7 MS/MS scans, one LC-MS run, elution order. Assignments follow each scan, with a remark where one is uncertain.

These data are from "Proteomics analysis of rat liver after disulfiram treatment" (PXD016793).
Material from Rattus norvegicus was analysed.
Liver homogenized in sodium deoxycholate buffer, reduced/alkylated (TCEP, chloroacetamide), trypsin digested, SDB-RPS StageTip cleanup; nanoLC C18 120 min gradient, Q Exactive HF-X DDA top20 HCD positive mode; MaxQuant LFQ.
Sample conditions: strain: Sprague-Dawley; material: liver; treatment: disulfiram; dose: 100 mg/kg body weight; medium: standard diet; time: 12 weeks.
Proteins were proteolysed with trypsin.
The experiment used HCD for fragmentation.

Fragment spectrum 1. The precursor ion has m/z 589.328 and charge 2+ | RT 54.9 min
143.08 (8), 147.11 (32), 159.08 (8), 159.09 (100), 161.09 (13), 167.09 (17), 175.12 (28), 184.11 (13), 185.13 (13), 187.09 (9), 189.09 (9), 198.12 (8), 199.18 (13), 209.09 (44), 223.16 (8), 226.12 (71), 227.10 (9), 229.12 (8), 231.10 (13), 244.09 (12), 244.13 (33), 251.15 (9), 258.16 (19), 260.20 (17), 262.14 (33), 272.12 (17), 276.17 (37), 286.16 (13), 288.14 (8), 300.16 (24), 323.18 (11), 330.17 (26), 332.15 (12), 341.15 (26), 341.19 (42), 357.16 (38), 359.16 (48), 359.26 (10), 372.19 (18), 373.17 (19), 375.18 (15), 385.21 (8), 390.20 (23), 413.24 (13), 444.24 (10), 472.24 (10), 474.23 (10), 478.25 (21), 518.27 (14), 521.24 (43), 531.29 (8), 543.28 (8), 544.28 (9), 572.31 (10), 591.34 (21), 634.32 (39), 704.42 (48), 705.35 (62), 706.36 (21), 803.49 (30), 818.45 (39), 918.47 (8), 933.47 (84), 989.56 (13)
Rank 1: STWVILHH(cam)K (confidence 75%)
Peaks accounted for:
143.08 8 ?
147.11 32 y1
159.08 8 ?
159.09 100 imm(W)
161.09 13 a2
167.09 17 ?
175.12 28 ?
184.11 13 ?
185.13 13 ?
187.09 9 ?
189.09 9 b2
198.12 8 ?
199.18 13 ?
209.09 44 ?
223.16 8 ?
226.12 71 ?
227.10 9 ?
229.12 8 ?
231.10 13 ?
244.09 12 ?
244.13 33 ?
251.15 9 ?
258.16 19 ?
260.20 17 ?
262.14 33 ?
272.12 17 ?
276.17 37 ?
286.16 13 ?
288.14 8 ?
300.16 24 ?
323.18 11 y2-H2O
330.17 26 ?
332.15 12 ?
341.15 26 ?
341.19 42 y2
357.16 38 b3-H2O
359.16 48 ?
359.26 10 ?
372.19 18 ?
373.17 19 ?
375.18 15 ?
385.21 8 ?
390.20 23 ?
413.24 13 ?
444.24 10 ?
472.24 10 ?
474.23 10 b4
478.25 21 y3
518.27 14 ?
521.24 43 ?
531.29 8 ?
543.28 8 ?
544.28 9 ?
572.31 10 ?
591.34 21 y4
634.32 39 ?
704.42 48 y5
705.35 62 ?
706.36 21 ?
803.49 30 y6
818.45 39 ?
918.47 8 ?
933.47 84 ?
989.56 13 y7

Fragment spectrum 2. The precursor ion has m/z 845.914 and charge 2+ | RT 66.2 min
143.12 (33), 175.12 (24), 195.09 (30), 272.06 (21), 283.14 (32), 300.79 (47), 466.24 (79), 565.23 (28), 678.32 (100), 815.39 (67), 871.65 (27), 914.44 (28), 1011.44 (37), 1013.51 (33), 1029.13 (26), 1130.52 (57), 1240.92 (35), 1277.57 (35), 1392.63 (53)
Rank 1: AVKN(deam)FTDVHPDYGAR (confidence 90%)
Share of listed intensity explained: 69% | Source protein: Catalase (Cat, P04762)
Peaks accounted for:
143.12 33 a2
175.12 24 y1
195.09 30 ?
272.06 21 ?
283.14 32 ?
300.79 47 ?
466.24 79 y4
565.23 28 ?
678.32 100 y6
815.39 67 y7
871.65 27 ?
914.44 28 y8
1011.44 37 y9-H2O
1013.51 33 b9
1029.13 26 ?
1130.52 57 y10
1240.92 35 ?
1277.57 35 y11
1392.63 53 y12

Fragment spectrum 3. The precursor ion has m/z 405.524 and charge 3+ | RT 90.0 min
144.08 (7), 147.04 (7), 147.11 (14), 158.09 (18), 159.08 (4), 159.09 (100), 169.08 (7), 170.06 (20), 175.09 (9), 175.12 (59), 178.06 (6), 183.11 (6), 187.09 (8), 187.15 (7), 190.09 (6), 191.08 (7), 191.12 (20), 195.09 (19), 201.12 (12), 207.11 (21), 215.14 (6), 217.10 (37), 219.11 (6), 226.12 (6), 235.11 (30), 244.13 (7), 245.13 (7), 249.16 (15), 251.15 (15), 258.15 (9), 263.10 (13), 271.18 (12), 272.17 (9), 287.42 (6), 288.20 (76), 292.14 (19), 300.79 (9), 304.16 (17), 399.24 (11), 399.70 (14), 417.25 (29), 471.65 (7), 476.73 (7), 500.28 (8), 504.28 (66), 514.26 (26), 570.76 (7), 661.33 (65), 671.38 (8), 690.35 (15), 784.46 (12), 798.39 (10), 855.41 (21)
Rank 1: FDPGHFLD(-h2o)ER (confidence 85%)
Share of listed intensity explained: 30% | Source protein: Cytochrome P450 2C11 (Cyp2c11, P08683)
Peaks accounted for:
144.08 7 ?
147.04 7 ?
147.11 14 ?
158.09 18 y1-NH3
159.08 4 ?
159.09 100 ?
169.08 7 ?
170.06 20 ?
175.09 9 ?
175.12 59 y1
178.06 6 ?
183.11 6 ?
187.09 8 ?
187.15 7 ?
190.09 6 ?
191.08 7 ?
191.12 20 ?
195.09 19 ?
201.12 12 ?
207.11 21 ?
215.14 6 ?
217.10 37 ?
219.11 6 ?
226.12 6 ?
235.11 30 a2
244.13 7 ?
245.13 7 ?
249.16 15 ?
251.15 15 ?
258.15 9 ?
263.10 13 b2
271.18 12 ?
272.17 9 ?
287.42 6 ?
288.20 76 ?
292.14 19 int. PGH
300.79 9 ?
304.16 17 y2
399.24 11 ?
399.70 14 y6^2+
417.25 29 ?
471.65 7 ?
476.73 7 ?
500.28 8 ?
504.28 66 ?
514.26 26 y4
570.76 7 ?
661.33 65 y5
671.38 8 ?
690.35 15 ?
784.46 12 ?
798.39 10 y6
855.41 21 y7

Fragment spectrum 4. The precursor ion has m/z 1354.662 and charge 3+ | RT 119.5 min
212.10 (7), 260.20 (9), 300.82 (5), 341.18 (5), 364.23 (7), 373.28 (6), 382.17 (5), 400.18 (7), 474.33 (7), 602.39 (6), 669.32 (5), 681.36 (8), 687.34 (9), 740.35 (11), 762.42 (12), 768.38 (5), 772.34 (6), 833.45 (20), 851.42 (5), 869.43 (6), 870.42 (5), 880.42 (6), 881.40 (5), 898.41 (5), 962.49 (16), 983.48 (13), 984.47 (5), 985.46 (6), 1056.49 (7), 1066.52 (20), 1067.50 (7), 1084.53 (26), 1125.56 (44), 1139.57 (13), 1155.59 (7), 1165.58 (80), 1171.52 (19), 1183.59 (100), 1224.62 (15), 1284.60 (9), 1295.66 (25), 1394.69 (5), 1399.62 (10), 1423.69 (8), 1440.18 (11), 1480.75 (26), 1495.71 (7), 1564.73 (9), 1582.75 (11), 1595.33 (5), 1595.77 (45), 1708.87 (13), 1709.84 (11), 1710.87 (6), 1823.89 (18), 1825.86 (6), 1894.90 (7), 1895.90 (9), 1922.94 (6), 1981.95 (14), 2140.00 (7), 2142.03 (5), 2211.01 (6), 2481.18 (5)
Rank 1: IHISETSTNTVPNTSPTAASASADLN(deam)GQAVYEAC(cam)QTILK (confidence 99%)
Share of listed intensity explained: 78% | Source protein: Xanthine dehydrogenase/oxidase (Xdh, A6H9Z6)
Peaks accounted for:
212.10 7 int. PN
260.20 9 y2
300.82 5 ?
341.18 5 b6^2+
364.23 7 b3
373.28 6 y3
382.17 5 ?
400.18 7 int. PNTS
474.33 7 y4
602.39 6 y5
669.32 5 ?
681.36 8 b6
687.34 9 ?
740.35 11 ?
762.42 12 y6
768.38 5 b7
772.34 6 ?
833.45 20 y7
851.42 5 b8-H2O
869.43 6 b8
870.42 5 ?
880.42 6 ?
881.40 5 ?
898.41 5 ?
962.49 16 y8
983.48 13 b9
984.47 5 ?
985.46 6 ?
1056.49 7 ?
1066.52 20 b10-H2O
1067.50 7 b10-NH3
1084.53 26 b10
1125.56 44 y9
1139.57 13 ?
1155.59 7 a11
1165.58 80 b11-H2O
1171.52 19 ?
1183.59 100 b11
1224.62 15 y10
1284.60 9 ?
1295.66 25 y11
1394.69 5 b13
1399.62 10 ?
1423.69 8 ?
1440.18 11 y28^2+
1480.75 26 y13
1495.71 7 b14
1564.73 9 b15-H2O
1582.75 11 b15
1595.33 5 ?
1595.77 45 y14
1708.87 13 y15
1709.84 11 ?
1710.87 6 ?
1823.89 18 y16
1825.86 6 ?
1894.90 7 y17
1895.90 9 y17 iso1
1922.94 6 b19
1981.95 14 y18
2140.00 7 y20
2142.03 5 ?
2211.01 6 ?
2481.18 5 ?

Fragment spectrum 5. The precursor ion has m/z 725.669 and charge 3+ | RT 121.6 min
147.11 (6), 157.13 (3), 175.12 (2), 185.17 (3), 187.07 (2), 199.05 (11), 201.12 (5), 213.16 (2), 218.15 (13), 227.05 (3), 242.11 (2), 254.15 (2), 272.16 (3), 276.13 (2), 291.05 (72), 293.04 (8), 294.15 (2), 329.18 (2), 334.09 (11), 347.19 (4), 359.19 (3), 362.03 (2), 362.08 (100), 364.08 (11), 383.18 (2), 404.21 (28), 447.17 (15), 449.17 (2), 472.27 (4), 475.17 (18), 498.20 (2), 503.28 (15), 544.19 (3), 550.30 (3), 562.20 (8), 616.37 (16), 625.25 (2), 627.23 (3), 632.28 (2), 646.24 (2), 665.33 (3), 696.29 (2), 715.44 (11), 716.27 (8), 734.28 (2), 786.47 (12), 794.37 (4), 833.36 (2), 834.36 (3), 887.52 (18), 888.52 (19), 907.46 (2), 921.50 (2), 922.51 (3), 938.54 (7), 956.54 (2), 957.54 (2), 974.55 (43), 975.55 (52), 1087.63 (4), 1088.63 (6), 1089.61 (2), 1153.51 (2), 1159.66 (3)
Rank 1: FPNQEEFKDMIEDAGFQK as its M+2 isotope (confidence 70%) / FPN(deam)QEEFKDMIEDAGFQK as its M+1 isotope (confidence 10%)
Peaks accounted for, assuming the first:
147.11 6 y1
157.13 3 ?
175.12 2 ?
185.17 3 ?
187.07 2 ?
199.05 11 ?
201.12 5 ?
213.16 2 ?
218.15 13 ?
227.05 3 ?
242.11 2 ?
254.15 2 ?
272.16 3 ?
276.13 2 ?
291.05 72 ?
293.04 8 ?
294.15 2 ?
329.18 2 ?
334.09 11 ?
347.19 4 ?
359.19 3 ?
362.03 2 ?
362.08 100 ?
364.08 11 ?
383.18 2 ?
404.21 28 ?
447.17 15 ?
449.17 2 ?
472.27 4 ?
475.17 18 ?
498.20 2 ?
503.28 15 ?
544.19 3 ?
550.30 3 y5
562.20 8 ?
616.37 16 ?
625.25 2 ?
627.23 3 ?
632.28 2 ?
646.24 2 ?
665.33 3 y6
696.29 2 ?
715.44 11 ?
716.27 8 ?
734.28 2 ?
786.47 12 ?
794.37 4 y7
833.36 2 ?
834.36 3 ?
887.52 18 ?
888.52 19 ?
907.46 2 y8
921.50 2 ?
922.51 3 ?
938.54 7 ?
956.54 2 ?
957.54 2 ?
974.55 43 ?
975.55 52 ?
1087.63 4 ?
1088.63 6 ?
1089.61 2 ?
1153.51 2 y10
1159.66 3 ?

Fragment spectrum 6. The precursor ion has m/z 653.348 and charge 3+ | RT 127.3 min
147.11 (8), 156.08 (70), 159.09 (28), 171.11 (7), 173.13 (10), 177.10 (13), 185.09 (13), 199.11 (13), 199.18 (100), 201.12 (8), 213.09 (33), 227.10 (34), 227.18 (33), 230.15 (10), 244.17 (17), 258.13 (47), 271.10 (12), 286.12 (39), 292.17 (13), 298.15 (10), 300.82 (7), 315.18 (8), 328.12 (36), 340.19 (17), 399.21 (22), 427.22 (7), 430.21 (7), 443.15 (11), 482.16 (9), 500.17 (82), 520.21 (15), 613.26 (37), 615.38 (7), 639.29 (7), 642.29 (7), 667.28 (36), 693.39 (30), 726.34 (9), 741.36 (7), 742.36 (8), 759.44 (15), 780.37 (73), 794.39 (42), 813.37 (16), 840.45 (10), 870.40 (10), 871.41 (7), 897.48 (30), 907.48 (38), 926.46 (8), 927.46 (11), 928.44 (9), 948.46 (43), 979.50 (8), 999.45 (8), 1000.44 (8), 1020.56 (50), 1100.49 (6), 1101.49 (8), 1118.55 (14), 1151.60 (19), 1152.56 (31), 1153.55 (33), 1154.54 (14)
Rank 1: LN(-nh3)DGHFIPALGFGTYKPK (confidence 35%)
Peaks accounted for:
147.11 8 y1
156.08 70 ?
159.09 28 ?
171.11 7 ?
173.13 10 ?
177.10 13 ?
185.09 13 ?
199.11 13 ?
199.18 100 ?
201.12 8 ?
213.09 33 ?
227.10 34 ?
227.18 33 ?
230.15 10 ?
244.17 17 y2
258.13 47 ?
271.10 12 ?
286.12 39 ?
292.17 13 ?
298.15 10 ?
300.82 7 ?
315.18 8 ?
328.12 36 ?
340.19 17 ?
399.21 22 ?
427.22 7 ?
430.21 7 b8-H2O^2+
443.15 11 ?
482.16 9 ?
500.17 82 ?
520.21 15 b5
613.26 37 ?
615.38 7 ?
639.29 7 a6
642.29 7 ?
667.28 36 b6
693.39 30 y6
726.34 9 ?
741.36 7 ?
742.36 8 ?
759.44 15 ?
780.37 73 b7
794.39 42 ?
813.37 16 ?
840.45 10 y7
870.40 10 ?
871.41 7 ?
897.48 30 y8
907.48 38 ?
926.46 8 ?
927.46 11 ?
928.44 9 ?
948.46 43 b9
979.50 8 ?
999.45 8 ?
1000.44 8 ?
1020.56 50 ?
1100.49 6 ?
1101.49 8 ?
1118.55 14 b11
1151.60 19 ?
1152.56 31 ?
1153.55 33 ?
1154.54 14 ?

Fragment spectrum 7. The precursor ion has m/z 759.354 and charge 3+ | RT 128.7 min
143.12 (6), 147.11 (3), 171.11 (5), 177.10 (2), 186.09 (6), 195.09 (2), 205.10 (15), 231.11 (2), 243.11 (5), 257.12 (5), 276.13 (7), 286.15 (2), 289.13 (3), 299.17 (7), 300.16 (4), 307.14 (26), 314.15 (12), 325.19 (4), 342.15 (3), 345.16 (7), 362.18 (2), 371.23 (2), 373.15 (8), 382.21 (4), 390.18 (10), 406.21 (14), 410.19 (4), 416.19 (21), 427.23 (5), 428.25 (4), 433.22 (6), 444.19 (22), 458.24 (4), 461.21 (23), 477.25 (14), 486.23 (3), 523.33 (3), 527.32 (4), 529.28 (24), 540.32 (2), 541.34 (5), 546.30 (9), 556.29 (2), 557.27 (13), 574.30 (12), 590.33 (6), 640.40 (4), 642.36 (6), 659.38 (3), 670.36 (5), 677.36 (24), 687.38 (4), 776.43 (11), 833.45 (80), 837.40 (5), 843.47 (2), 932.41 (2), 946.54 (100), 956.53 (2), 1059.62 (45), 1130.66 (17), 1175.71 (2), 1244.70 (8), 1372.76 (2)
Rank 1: not identified